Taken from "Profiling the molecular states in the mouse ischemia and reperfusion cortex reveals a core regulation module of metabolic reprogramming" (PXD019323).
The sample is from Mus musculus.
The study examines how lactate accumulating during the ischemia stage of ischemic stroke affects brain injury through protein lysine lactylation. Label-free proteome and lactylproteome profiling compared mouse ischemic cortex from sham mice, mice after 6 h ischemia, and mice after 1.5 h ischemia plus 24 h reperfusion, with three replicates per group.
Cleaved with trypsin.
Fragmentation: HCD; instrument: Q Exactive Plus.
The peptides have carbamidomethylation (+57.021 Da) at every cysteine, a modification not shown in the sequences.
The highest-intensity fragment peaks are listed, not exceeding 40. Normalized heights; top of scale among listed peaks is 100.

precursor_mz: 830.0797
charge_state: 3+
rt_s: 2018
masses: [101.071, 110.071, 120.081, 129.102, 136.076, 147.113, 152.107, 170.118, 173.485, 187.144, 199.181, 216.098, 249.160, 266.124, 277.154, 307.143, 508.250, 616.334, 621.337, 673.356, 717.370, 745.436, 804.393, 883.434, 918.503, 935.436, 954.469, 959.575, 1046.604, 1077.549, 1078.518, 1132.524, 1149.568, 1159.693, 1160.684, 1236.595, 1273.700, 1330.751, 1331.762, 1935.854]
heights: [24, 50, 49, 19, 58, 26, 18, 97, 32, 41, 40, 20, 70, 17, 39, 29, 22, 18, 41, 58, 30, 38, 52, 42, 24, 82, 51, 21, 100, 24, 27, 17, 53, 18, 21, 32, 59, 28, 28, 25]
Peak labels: 101.071 (Imm-Q); 110.071 (Imm-H); 120.081 (Imm-F); 129.102 (y1-H2O); 147.113 (y1); 266.124 (b2); 508.250 (b4); 621.337 (b5); 883.434 (b7); 918.503 (y7); 954.469 (b8); 1078.518 (y8); 1132.524 (y9-NH3); 1149.568 (y9)
Leading candidate: HQLEIFDALGSQACSNK[hydroxyisobutyryl]NLEK (uncertain)
Precursor neutral mass: 2487.217 Da